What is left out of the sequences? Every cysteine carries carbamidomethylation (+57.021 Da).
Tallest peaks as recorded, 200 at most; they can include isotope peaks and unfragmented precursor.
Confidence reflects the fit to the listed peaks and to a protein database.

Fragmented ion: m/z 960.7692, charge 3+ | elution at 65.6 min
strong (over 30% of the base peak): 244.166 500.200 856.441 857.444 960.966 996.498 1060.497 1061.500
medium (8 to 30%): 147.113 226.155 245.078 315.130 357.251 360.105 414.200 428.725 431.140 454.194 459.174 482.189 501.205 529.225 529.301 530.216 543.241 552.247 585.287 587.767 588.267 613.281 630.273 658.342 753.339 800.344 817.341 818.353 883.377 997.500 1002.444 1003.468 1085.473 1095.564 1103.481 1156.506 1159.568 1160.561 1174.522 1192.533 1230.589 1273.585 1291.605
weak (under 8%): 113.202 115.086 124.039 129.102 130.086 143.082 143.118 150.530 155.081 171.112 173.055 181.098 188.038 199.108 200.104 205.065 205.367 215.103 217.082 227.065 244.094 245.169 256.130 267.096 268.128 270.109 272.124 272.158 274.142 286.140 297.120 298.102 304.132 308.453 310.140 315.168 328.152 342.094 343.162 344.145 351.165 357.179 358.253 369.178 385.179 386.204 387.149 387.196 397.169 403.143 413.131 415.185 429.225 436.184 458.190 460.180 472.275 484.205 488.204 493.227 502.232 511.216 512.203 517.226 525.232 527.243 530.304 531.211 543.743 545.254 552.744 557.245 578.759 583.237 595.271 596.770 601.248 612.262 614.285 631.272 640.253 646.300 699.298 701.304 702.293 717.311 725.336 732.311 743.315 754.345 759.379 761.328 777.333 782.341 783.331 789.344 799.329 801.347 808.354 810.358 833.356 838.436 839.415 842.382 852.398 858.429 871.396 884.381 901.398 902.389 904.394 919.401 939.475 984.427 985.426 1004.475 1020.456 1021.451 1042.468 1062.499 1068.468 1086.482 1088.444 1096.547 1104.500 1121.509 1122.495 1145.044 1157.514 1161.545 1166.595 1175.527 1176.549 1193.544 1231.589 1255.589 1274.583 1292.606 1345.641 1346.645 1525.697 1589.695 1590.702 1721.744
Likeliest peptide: AAGDVDTSTTTTAVDEDAVGM[Oxidation]PTEGDIPK
How sure: secure, 99%
PTMs: oxidation on M21; Calculated monoisotopic mass: 2879.2866 Da; Precursor mass error: -0.3 ppm; Protein match: Transmembrane protein (TGME49_258870, S8F787)
Fragment ions: 115.086: a2, 129.102: y1-H2O, 130.086: y1-NH3, 143.082: b2, 143.118: int. AV-CO, 147.113: y1, 171.112: int. AV, 173.055: int. GD, 181.098: int. PT-H2O, 199.108: int. PT, 200.104: b3, 205.065: int. GM[Oxidation], 215.103: int. DV, 217.082: int. DT, 226.155: y2-H2O, 227.065: int. DE-H2O, 244.094: int. AGD, 244.166: y2, 245.078: int. DE, 245.169: y2 iso1, 256.130: int. TTA-H2O, 272.124: int. GDV, 274.142: int. TTA, 286.140: int. AVD, 297.120: b4-H2O, 304.132: int. VGM[Oxidation], 310.140: int. PTE-H2O, 315.130: b4, 328.152: int. PTE, 342.094: int. DED-H2O, 343.162: int. AGDV, 344.145: int. VDE, 357.251: y3, 358.253: y3 iso1, 360.105: int. DED, 386.204: a5, 387.149: int. GDVD, 403.143: int. TEGD, 414.200: b5, 415.185: int. AVDE, 428.725: y8++, 429.225: y8++ iso1, 431.140: int. DEDA, 459.174: int. VDED, 460.180: int. VDED iso1, 472.275: y4, 500.200: int. PTEGD, 501.205: int. PTEGD iso1, 511.216: b6-H2O, 529.225: b6, 529.301: y5, 530.304: y5 iso1, 612.262: b7-H2O, 613.281: int. PTEGDI, 614.285: int. PTEGDI iso1, 630.273: b7, 631.272: b7 iso1, 658.342: y6, 699.298: b8-H2O, 717.311: b8, 759.379: y7, 800.344: b9-H2O, 801.347: b9-H2O iso1, 838.436: y8-H2O, 839.415: y8-NH3, 856.441: y8, 857.444: y8 iso1, 871.396: y17-H2O++, 901.398: b10-H2O, 919.401: b10, 939.475: y9-CH4SO, 996.498: y10-CH4SO, 997.500: y10-CH4SO iso1, 1002.444: b11-H2O, 1003.468: y9, 1004.475: y9 iso1, 1020.456: b11, 1021.451: b11 iso1, 1060.497: y10, 1061.500: y10 iso1, 1062.499: y10 iso2, 1095.564: y11-CH4SO, 1103.481: b12-H2O, 1121.509: b12, 1159.568: y11, 1174.522: b13-H2O, 1175.527: b13-H2O iso1, 1176.549: y23++, 1192.533: b13, 1193.544: b13 iso1, 1273.585: b14-H2O, 1274.583: b14-H2O iso1, 1291.605: b14, 1292.606: b14 iso1, 1345.641: y13, 1525.697: y15-CH4SO, 1589.695: y15, 1590.702: y15 iso1, 1721.744: b18

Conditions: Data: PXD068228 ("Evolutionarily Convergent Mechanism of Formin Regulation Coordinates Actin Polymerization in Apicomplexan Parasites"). The sample analysed here came from Toxoplasma gondii ME49. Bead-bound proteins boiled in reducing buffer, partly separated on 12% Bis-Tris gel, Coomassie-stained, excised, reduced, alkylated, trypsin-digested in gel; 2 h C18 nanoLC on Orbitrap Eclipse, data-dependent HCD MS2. The sample: strain: ME49; extract: in-gel tryptic digest. Protein digestion was performed with trypsin. Acquisition instrument: Orbitrap Eclipse.